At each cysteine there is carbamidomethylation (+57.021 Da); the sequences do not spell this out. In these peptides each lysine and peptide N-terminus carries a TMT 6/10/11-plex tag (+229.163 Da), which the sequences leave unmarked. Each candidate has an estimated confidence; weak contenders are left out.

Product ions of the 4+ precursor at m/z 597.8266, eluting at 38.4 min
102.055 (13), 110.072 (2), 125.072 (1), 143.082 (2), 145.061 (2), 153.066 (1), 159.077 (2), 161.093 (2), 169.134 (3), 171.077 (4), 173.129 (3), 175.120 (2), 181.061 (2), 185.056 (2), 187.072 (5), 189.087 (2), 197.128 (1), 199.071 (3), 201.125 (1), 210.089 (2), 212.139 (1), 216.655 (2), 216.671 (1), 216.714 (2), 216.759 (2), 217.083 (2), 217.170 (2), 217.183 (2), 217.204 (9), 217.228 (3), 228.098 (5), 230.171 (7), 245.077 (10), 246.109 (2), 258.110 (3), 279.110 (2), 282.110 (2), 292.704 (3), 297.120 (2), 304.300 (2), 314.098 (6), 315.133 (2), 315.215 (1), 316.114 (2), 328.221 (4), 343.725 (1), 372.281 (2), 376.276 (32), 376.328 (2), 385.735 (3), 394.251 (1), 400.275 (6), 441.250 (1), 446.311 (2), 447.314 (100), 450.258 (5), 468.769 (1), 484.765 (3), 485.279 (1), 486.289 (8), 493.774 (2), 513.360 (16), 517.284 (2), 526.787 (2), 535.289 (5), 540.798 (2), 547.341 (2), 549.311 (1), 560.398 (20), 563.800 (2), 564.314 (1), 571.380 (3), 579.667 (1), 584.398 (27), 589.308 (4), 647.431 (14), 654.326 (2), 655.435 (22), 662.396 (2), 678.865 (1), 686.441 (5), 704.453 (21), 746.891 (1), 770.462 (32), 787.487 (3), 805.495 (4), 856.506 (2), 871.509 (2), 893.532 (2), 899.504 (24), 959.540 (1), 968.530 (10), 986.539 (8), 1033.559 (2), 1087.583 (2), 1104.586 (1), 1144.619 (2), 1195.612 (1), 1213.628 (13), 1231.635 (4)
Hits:
1. AQGLPVTCEVAPHHLFLNR (prob. 90%)
Modified residues: only the fixed ones
Molecular formula: C104[13C]4H171N30[15N]O28S
Calculated mass: 2387.2735 Da
Mass error: +1.6 ppm
Share of listed intensity explained: 8%
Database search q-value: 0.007
Protein: Multifunctional protein CAD (Cad, A0A8I5ZMM2)
Protein's organism: Rattus norvegicus
Fragment assignments: [(102.055, "imm(E)"), (110.072, "imm(H)"), (175.120, "y1"), (230.171, "cleaved tag"), (468.769, "y7^2"), (486.289, "b3"), (517.284, "y8^2"), (549.311, "y4"), (662.396, "y5"), (746.891, "y12^2"), (1033.559, "y8"), (1087.583, "y9-NH3"), (1104.586, "y9")]
Another precursor seems to contribute: GILAADESTGSIAK, 3+, precursor 597.68. Ions: y1 376.276, b2 400.275, y2 447.314, b3 513.360, y3 560.398, b4 584.398, b5 655.435, b6 770.462, y6 805.495, b7 899.504, b11 1231.635

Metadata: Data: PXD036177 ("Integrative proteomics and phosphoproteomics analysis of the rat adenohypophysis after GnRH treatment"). Source species: Rattus norvegicus. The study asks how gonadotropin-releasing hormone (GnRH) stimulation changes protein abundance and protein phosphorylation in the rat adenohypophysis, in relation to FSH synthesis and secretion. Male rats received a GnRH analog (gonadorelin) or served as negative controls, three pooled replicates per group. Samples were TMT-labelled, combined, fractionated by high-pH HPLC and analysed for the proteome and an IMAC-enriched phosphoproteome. Experimental condition: material: adenohypophysis; multiplexed conditions: negative control and GnRH (gonadorelin) treated. Protease for the digest: trypsin. Which instrument and fragmentation? Q Exactive HF and HCD.